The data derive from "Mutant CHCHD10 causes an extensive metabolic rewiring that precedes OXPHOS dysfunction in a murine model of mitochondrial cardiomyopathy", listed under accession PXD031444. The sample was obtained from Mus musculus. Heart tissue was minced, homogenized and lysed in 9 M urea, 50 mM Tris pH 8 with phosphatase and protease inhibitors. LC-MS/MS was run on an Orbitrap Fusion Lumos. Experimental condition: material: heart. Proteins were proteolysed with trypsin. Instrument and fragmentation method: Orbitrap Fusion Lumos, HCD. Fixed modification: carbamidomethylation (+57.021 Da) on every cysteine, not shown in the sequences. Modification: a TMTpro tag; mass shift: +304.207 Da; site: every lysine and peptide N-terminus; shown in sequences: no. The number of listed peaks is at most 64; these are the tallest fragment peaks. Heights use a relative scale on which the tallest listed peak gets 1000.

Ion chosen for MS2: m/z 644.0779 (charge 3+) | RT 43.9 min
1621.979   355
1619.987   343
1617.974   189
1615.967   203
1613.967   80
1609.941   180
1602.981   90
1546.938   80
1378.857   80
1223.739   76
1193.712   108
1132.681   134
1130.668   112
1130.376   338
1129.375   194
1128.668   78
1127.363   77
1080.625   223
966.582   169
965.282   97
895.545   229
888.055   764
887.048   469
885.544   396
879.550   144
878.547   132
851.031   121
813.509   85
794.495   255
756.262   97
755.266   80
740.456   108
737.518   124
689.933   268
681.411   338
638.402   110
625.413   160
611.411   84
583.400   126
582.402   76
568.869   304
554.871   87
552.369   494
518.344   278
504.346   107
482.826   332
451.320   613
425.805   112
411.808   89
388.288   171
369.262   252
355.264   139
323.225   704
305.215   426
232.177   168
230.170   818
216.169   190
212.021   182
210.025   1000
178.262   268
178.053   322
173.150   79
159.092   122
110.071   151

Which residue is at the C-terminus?
Lysine (K).

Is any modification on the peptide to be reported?
No, none to report.

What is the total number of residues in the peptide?
9 residues long.

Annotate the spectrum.
451.320 y(1); 879.550 y(5); 966.582 y(6); 1080.625 y(7); 1193.712 y(8); 737.518 b(1); 369.262 b(1)++; 425.805 b(2)++; 482.826 b(3)++; 740.456 b(8)++; 638.402 prec-NH3+++; 305.215 whole tag

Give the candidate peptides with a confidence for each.
KLNSLVSEK [0.98]

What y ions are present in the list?
y1, y5, y6, y7 and y8.

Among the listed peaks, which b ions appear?
b1, b2, b3 and b8.

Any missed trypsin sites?
1 left uncut: after K1.